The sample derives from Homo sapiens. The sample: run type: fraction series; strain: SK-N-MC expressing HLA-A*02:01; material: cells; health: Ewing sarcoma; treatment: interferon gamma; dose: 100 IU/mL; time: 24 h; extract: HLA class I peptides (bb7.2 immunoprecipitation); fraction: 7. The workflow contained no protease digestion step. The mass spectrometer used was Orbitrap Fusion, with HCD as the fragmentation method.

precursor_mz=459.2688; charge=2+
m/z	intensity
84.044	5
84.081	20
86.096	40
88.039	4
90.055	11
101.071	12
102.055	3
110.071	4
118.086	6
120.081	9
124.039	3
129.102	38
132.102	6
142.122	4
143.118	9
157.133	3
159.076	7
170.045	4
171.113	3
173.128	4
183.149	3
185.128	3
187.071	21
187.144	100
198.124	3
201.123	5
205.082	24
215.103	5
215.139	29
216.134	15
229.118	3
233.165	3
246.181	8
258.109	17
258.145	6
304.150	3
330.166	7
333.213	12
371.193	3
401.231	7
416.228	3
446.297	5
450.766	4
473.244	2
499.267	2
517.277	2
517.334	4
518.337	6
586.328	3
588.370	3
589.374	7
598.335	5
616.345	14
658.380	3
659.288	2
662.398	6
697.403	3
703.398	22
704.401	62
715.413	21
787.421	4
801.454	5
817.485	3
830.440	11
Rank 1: TLDAAISKV (confidence 0.99)
Mods: none | Molecular formula: C40H72N10O14 | Monoisotopic mass: 916.5229 Da | Precursor mass error: +0.1 ppm | Explained intensity: 42% | Cleavages seen: 7 of 8 | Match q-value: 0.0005 | Source protein: E3 ubiquitin-protein ligase UBR4 (UBR4, Q5T4S7) | Taxon: Homo sapiens | Stretches of unproven order: T1-L2
Peak annotations:
- 84.081: imm K-NH3
- 86.096: imm L/I
- 88.039: imm D
- 118.086: y1
- 187.144: a2
- 215.139: b2
- 246.181: y2
- 258.109: int(DAA)
- 330.166: b3
- 333.213: y3
- 371.193: int(LDAA)
- 446.297: y4
- 517.334: y5
- 588.370: y6
- 703.398: y7